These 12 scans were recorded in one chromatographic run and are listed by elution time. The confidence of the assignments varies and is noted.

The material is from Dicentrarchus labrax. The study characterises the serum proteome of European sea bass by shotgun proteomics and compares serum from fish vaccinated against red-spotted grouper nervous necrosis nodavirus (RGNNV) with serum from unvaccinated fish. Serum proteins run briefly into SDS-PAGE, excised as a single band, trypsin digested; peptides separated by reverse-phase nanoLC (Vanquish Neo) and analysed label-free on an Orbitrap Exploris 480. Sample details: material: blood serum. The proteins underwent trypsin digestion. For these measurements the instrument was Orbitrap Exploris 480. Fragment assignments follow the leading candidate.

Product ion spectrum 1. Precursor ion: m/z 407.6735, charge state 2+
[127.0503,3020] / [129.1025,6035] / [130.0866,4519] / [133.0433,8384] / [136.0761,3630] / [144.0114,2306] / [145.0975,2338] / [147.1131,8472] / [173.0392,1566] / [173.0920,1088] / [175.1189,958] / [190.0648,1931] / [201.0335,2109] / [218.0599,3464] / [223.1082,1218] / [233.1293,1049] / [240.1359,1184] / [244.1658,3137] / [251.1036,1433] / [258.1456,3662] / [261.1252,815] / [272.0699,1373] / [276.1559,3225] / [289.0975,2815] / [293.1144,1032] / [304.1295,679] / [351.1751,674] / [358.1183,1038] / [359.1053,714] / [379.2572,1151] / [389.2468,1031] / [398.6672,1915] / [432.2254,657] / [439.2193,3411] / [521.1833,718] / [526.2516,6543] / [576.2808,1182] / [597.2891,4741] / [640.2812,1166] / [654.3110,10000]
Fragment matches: no ion series assigned
Putative IDs: none found

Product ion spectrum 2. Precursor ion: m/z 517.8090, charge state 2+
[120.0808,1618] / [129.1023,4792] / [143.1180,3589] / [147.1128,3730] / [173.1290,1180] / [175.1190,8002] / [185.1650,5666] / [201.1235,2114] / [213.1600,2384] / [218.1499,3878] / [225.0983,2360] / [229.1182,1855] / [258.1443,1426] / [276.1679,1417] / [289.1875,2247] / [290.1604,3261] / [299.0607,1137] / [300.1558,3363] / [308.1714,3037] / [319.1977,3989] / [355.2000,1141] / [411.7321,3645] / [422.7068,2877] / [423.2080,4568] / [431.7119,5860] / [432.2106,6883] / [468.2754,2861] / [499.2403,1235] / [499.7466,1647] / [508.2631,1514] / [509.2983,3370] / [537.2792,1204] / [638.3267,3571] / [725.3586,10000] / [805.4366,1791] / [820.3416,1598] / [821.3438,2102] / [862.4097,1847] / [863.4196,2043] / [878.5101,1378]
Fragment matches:
  175.1190 y1 +R
  411.7321 y6(2+)
  468.2754 y7(2+) +L
  213.1600 b2 +VL
  805.4366 y6-NH3
  185.1650 a2
  509.2983 p-NH3(2+)
  120.0808 immonium F
Putative IDs:
  VLFKDTRR [toss-up, 50%]

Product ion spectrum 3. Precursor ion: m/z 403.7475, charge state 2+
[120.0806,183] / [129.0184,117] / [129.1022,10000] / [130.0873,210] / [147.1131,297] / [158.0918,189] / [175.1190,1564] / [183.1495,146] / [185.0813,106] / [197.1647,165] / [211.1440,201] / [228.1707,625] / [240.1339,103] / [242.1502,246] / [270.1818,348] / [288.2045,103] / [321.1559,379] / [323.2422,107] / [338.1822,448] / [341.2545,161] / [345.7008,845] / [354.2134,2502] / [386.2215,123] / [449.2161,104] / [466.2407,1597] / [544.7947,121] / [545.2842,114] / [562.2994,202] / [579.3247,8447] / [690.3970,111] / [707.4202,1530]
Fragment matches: no ion series assigned
Putative IDs: no confident match

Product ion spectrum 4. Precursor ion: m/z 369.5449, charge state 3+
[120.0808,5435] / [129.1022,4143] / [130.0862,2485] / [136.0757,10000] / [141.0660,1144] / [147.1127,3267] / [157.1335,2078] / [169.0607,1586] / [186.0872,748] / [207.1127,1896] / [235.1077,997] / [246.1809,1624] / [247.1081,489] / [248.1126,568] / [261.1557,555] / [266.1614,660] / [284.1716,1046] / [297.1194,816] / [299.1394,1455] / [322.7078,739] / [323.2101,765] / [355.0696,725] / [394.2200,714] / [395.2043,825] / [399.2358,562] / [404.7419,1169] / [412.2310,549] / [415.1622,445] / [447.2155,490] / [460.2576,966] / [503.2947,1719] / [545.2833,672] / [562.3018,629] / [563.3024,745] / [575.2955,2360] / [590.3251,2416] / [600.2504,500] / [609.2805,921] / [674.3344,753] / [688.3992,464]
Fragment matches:
  147.1127 y1 +K
  261.1557 y2 +N
  447.2155 y4 +AD
  688.3992 y6 +LK
  129.1022 y1-H2O
  130.0862 y1-NH3
  157.1335 a2
  136.0757 immonium Y
Putative IDs:
  AIYALKADNK [likely, 75%]

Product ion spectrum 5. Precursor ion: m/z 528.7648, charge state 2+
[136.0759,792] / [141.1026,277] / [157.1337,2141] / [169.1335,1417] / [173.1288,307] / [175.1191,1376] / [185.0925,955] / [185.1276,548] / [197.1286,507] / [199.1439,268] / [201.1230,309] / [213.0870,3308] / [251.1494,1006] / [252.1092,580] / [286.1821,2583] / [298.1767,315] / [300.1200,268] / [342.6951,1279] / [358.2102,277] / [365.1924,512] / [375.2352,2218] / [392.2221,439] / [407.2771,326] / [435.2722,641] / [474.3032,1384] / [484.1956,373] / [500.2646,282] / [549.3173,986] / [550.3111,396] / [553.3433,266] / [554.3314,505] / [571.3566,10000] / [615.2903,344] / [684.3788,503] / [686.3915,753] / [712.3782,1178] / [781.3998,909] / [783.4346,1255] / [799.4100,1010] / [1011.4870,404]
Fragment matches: no ion series assigned
Putative IDs: unidentified

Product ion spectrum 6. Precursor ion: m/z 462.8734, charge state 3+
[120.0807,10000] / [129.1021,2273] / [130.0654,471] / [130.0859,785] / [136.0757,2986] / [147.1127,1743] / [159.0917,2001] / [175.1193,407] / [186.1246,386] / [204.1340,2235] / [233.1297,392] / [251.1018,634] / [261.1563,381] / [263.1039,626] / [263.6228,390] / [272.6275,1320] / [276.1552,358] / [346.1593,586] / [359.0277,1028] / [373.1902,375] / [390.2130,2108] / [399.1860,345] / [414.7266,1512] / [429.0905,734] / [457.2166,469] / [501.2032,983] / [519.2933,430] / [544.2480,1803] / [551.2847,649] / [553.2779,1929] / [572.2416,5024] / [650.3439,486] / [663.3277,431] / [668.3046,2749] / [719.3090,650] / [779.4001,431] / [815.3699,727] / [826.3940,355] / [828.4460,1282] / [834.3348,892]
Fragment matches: no ion series assigned
Putative IDs: no peptide assigned

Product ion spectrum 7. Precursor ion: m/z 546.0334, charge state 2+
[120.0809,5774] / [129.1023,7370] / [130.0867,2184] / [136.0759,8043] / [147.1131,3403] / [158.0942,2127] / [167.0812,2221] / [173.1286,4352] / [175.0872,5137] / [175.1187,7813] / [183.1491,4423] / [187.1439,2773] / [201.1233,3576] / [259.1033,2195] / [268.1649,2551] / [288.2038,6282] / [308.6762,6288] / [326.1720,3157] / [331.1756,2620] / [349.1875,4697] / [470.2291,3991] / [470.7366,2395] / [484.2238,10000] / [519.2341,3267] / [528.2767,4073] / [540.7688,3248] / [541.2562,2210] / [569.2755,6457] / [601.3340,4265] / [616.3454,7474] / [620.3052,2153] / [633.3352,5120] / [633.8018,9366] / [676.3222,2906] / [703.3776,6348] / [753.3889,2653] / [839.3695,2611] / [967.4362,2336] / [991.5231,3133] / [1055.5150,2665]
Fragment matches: no ion series assigned
Putative IDs: no reliable match

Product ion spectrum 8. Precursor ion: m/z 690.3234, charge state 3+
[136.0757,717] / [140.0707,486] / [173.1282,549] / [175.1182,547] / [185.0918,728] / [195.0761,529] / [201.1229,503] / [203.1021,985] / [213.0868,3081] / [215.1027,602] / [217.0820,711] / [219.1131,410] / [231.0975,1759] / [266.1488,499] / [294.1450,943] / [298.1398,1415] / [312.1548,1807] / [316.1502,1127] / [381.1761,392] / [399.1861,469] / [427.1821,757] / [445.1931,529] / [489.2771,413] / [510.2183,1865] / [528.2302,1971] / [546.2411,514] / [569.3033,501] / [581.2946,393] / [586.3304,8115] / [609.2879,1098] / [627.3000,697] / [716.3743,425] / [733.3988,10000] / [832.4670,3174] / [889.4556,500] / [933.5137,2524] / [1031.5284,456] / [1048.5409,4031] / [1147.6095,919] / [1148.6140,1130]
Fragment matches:
  175.1182 y1 +R
  136.0757 immonium Y
Putative IDs:
  YMSTVHGIC[+57.0215]PTDFTVNAR [long shot, 30%]
Probable co-eluting peptide: ETVDTVFPSNIR [z=2] - b2 231.0975, b4 445.1931, y4 489.2771, b5 546.2411, y5 586.3304, y6 733.3988, y7 832.4670, y8 933.5137, y9 1048.5409, y10 1147.6095

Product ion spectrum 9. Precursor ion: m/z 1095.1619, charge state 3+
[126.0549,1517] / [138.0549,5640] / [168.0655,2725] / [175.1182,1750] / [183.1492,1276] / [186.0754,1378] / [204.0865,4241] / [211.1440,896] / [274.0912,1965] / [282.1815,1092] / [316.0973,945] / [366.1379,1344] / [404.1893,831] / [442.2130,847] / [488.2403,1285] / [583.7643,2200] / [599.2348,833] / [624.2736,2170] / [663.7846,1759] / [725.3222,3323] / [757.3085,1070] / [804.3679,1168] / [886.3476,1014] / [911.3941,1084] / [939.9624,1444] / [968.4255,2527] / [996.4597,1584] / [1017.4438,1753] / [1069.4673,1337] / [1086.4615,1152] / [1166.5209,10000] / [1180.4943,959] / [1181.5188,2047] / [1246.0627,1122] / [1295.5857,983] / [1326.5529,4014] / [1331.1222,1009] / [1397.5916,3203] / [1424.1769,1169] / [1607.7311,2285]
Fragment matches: no ion series assigned
Putative IDs: none found

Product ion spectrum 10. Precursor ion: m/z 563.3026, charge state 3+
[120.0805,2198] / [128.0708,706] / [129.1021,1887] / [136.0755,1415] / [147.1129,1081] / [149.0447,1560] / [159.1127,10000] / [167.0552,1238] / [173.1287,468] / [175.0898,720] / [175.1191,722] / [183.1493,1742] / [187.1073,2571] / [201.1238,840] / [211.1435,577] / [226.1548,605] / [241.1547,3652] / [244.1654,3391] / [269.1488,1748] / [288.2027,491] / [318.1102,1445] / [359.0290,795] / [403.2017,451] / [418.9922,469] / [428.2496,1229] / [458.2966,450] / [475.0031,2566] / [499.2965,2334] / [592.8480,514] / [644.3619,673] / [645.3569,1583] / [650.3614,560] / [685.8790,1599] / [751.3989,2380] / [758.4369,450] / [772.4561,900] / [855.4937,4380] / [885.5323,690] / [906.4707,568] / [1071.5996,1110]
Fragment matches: no ion series assigned
Putative IDs: none found

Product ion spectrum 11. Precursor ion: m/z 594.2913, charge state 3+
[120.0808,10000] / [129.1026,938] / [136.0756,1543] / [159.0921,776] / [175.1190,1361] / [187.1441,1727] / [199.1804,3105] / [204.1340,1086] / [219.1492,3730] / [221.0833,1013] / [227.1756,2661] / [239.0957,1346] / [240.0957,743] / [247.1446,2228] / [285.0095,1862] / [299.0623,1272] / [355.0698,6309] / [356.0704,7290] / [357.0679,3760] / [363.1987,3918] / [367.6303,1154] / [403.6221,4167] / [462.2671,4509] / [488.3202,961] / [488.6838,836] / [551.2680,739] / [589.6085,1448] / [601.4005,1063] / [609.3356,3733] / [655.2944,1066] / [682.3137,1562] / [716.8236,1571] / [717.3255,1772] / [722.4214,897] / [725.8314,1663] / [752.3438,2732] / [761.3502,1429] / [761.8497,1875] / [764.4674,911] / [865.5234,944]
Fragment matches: no ion series assigned
Putative IDs: not identified

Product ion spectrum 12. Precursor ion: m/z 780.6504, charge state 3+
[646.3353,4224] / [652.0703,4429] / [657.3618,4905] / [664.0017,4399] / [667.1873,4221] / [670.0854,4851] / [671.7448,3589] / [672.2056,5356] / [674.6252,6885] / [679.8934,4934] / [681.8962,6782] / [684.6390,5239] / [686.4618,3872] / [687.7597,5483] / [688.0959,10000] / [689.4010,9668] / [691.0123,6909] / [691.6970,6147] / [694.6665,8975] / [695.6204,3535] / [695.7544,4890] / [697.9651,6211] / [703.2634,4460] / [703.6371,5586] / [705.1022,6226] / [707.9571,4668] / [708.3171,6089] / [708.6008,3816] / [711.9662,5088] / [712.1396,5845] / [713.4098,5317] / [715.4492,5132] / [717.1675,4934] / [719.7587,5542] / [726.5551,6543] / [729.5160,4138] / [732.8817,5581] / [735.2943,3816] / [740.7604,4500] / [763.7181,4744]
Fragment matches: no ion series assigned
Putative IDs: unassigned